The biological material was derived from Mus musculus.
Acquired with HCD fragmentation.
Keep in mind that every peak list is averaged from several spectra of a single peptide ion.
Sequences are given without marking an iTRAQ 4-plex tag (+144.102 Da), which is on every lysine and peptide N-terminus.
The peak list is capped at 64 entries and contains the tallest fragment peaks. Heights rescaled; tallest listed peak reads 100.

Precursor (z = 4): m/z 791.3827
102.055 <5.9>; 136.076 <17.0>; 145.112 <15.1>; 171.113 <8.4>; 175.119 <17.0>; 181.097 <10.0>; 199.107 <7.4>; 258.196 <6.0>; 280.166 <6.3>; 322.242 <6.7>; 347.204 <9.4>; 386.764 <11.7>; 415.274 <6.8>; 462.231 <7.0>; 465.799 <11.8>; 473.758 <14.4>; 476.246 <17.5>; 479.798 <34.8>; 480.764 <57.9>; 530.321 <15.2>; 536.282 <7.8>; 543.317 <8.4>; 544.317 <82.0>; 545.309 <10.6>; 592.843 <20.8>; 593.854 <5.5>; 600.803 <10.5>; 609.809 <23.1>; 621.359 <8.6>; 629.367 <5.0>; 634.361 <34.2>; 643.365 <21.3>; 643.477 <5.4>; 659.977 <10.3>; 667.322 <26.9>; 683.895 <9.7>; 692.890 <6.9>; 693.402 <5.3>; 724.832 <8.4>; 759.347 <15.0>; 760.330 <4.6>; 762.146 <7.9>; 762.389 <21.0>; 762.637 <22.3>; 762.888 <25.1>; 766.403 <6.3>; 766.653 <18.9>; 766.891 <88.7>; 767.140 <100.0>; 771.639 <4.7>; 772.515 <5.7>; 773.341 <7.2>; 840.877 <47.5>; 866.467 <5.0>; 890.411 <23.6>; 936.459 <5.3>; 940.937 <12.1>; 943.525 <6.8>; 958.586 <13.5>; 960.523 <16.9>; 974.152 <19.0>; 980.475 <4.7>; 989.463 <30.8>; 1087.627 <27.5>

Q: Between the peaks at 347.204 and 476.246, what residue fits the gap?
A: With a residue mass of 129.043, glutamate (E) matches the gap of 129.042.

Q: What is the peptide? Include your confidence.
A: LLKEGEEPTVYS(+79.97)DDEEPKDETAR
Conf.: near certain

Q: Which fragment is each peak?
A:
102.06 → imm E
136.08 → imm Y
145.11 → cleaved tag
171.11 → internal PT-CO
175.12 → y1
181.10 → internal PT-H2O
199.11 → internal PT
258.20 → b1
322.24 → b3^2
347.20 → y3
386.76 → b4^2
415.27 → b5^2
476.25 → y4
479.80 → b6^2
480.76 → y7^2
536.28 → y8-H2O^2
544.32 → b7^2
592.84 → b8^2
600.80 → y9-H2O^2
609.81 → y9^2
634.36 → b9-H2O^2
643.37 → b9^2
643.48 → b3
667.32 → y10^2
683.90 → b10-H2O^2
724.83 → y11^2
759.35 → y12-H3PO4^2
766.89 → parent-H3PO4^4
767.14 → parent-H3PO4^4 13C
772.52 → b4
840.88 → y13-H3PO4^2
866.47 → b13-H3PO4^2
890.41 → y14-H3PO4^2
940.94 → y15-H3PO4^2
958.59 → b6
960.52 → y7
989.46 → y16-H3PO4^2
1087.63 → b7

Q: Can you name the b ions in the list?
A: b1, b3, b4, b5, b6, b7, b8 and b9.

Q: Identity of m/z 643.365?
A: m/z 643.365 represents b9^2, namely the first 9 residues (LLKEGEEPT), charge 2+.

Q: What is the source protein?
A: Membrane-associated progesterone receptor component 1 (Pgrmc1, O55022), residues 170 to 192.